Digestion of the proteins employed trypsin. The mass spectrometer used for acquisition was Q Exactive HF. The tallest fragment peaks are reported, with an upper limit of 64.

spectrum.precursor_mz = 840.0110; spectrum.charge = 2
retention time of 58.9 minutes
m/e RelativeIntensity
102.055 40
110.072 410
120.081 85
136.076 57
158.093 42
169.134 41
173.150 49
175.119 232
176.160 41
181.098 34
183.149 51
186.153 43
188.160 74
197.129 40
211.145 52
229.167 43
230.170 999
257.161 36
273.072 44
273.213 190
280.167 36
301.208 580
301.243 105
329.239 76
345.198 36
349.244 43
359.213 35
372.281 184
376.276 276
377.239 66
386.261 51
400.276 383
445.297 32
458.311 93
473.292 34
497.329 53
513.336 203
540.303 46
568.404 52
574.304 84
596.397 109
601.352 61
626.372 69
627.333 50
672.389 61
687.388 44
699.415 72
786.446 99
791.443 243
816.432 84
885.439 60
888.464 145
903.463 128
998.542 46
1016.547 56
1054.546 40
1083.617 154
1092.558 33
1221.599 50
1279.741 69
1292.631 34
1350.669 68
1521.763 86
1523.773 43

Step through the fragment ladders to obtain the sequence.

The precursor appears at m/z 840.0110 with charge 2+; its neutral mass is 1678.007 Da.

y series, read from the C-terminus, starting from water plus a proton (19.018):
y1 376.276: +357.258 = K(+229.16)
y2 513.336: +137.060 = H
y3 699.415: +186.079 = W
y4 786.446: +87.031 = S
y? 1083.617: +297.171 = a gap of unknown composition
y? 1279.741: +196.124 = possibly P + V
End of the y ladder to MH+: 399.27 = possibly A + V, or G + L/I, after taking off the terminal +229.16

b series | from N-terminus | start H+ (1.007):
b1 301.208: +300.201 = A with the terminal +229.16
b2 400.276: +99.068 = V
b3 497.329: +97.053 = P
b4 596.397: +99.068 = V

From these steps alone: [TMT6plex]-AVPV[gap 297.171]SWHK[TMT6plex].

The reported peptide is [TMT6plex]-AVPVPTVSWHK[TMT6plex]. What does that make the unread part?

Gap 297.171 -> PTV (297.169)
The peptide's calculated mass is 1677.997 Da.

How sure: 0.99
Fragment assignments: 110.072 -> imm. H | 230.170 -> tag ion | 273.213 -> a1 | 301.208 -> b1 | 372.281 -> a2 | 376.276 -> y1 | 400.276 -> b2 | 497.329 -> b3 | 513.336 -> y2 | 568.404 -> a4 | 596.397 -> b4 | 699.415 -> y3 | 786.446 -> y4 | 1083.617 -> y7 | 1279.741 -> y9